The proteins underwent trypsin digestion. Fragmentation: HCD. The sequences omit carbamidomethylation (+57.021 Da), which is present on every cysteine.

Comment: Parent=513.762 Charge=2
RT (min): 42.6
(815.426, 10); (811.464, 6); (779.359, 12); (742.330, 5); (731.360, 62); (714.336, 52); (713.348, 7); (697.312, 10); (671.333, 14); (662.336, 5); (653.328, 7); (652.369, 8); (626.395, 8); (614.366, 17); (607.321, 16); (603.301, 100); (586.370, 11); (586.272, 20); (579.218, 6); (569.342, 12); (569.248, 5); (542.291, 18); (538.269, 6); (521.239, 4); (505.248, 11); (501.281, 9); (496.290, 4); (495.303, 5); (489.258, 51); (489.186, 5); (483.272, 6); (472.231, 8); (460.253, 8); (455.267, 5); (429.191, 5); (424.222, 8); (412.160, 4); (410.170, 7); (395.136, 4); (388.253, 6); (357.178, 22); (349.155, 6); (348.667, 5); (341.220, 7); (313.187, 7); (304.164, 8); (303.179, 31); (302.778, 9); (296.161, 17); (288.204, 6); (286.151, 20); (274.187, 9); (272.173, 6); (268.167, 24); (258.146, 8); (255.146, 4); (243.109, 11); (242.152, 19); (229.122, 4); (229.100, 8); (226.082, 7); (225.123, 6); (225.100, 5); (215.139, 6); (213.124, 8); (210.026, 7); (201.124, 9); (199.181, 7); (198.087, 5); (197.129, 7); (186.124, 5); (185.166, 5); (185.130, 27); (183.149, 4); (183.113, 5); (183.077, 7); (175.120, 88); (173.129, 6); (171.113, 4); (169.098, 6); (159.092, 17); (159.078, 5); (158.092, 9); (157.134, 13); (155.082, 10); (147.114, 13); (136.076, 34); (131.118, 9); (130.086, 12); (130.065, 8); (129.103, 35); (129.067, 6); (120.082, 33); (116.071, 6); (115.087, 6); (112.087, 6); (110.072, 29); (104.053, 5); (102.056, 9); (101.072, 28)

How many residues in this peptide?
The peptide has 8 residues.

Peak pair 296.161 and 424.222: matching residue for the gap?
Observed 128.061, residue mass 128.059, matched to glutamine (Q).

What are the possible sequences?
(-17.03)-QAIQNWQR
Match confidence: 0.99

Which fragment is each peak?
603.301 -> y4, 175.120 -> y1, 731.360 -> y5, 714.336 -> y5-NH3, 489.258 -> y3, 303.179 -> y2, 101.072 -> Q immonium, 185.130 -> internal AI, 268.167 -> a3, 586.272 -> y4-NH3, 286.151 -> y2-NH3, 242.152 -> internal IQ, 296.161 -> b3, 159.092 -> W immonium, 157.134 -> internal AI-CO, 505.248 -> p-NH3++, 243.109 -> internal QN, 155.082 -> a2, 158.092 -> y1-NH3, 424.222 -> b4, 472.231 -> y3-NH3, 313.187 -> internal AIQ, 183.077 -> b2, 112.087 -> R-NH3 immonium, 538.269 -> b5, 429.191 -> internal QNW, 521.239 -> b5-NH3